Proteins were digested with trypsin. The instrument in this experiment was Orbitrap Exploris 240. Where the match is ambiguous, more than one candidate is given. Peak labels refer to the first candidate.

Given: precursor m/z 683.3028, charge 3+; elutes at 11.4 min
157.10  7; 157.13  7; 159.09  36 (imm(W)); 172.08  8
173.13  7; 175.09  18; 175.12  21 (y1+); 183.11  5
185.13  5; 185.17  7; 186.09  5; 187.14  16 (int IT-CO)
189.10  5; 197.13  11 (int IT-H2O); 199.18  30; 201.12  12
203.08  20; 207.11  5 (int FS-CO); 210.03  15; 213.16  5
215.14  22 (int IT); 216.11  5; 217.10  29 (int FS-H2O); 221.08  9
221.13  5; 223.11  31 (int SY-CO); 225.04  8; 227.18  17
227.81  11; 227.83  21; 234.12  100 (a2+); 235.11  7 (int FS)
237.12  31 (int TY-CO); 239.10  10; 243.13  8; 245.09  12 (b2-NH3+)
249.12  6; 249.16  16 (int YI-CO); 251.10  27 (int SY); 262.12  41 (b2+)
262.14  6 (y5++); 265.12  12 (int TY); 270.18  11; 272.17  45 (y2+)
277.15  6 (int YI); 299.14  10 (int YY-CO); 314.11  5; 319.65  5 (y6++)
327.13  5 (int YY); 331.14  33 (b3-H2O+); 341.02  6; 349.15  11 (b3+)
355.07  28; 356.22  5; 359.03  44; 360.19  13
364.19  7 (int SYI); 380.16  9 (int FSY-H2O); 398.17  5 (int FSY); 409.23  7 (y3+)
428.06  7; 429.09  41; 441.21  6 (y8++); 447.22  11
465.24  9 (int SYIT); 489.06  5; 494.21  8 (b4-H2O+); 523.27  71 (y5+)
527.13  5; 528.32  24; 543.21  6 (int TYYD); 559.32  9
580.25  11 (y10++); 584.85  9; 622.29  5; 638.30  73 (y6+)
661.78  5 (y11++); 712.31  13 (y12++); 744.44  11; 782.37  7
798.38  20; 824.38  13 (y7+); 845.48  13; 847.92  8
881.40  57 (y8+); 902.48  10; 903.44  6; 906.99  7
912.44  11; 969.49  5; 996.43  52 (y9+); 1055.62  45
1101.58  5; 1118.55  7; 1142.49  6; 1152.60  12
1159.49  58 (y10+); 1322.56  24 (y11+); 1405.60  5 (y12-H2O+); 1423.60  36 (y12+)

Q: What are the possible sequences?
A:
1) NFSYITYYDGWDGGHPR (confidence 99%)

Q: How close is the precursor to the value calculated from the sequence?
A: Calculated m/z 683.3026 implies an error of +0.3 ppm.

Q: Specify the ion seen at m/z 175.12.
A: mz=175.12; ion=y1+; description=the last residue (R), charge 1+

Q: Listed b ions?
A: b2 and b3.

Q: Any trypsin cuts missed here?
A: The peptide contains none.